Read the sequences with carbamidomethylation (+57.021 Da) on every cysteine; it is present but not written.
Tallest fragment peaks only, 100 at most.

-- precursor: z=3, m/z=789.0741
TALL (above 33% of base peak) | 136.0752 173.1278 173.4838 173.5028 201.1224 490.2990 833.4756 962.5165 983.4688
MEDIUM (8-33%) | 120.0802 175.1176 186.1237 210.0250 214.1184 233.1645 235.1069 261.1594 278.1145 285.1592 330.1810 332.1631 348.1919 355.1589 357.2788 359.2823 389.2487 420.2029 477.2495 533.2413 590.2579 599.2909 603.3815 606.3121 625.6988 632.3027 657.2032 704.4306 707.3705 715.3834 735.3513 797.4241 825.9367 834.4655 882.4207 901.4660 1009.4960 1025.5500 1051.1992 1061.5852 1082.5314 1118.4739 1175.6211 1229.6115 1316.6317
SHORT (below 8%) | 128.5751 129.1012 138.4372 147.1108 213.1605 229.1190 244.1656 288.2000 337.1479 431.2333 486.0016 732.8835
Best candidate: TVMVANVGPASYNVEETLTTLR (very high, 99%)
Modifications: none
Chemical formula: C102H169N27O35S
Theoretical neutral mass: 2364.1995 Da
Share of listed intensity explained: 49%
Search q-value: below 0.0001
Observed mass: 2364.200 Da
Residues whose order the peaks leave open: T1-V2, A5-V7, P9-Y12
Marked peaks: 175.1176 (y(1)), 288.2000 (y(2)), 389.2487 (y(3)), 490.2990 (y(4)), 603.3815 (y(5)), 704.4306 (y(6)), 833.4756 (y(7)), 962.5165 (y(8)), 1061.5852 (y(9)), 1175.6211 (y(10)), 797.4241 (y(14)++), 825.9367 (y(15)++), 201.1224 (b(2)), 332.1631 (b(3)), 431.2333 (b(4)), 715.3834 (b(7)), 186.1237 (y(3)-H2O++), 599.2909 (b(6)-NH3), 1009.4960 (b(11)-H2O), 173.1278 (a(2)), 214.1184 (int NV), 229.1190 (int VE), 278.1145 (int YN), 632.3027 (int PASYNV), 136.0752 (imm Y)

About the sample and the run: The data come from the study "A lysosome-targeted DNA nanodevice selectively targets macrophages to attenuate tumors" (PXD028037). Sample origin: Mus musculus. Digestion was done with trypsin. Fragment spectra were generated by HCD and measured on Orbitrap Fusion Lumos.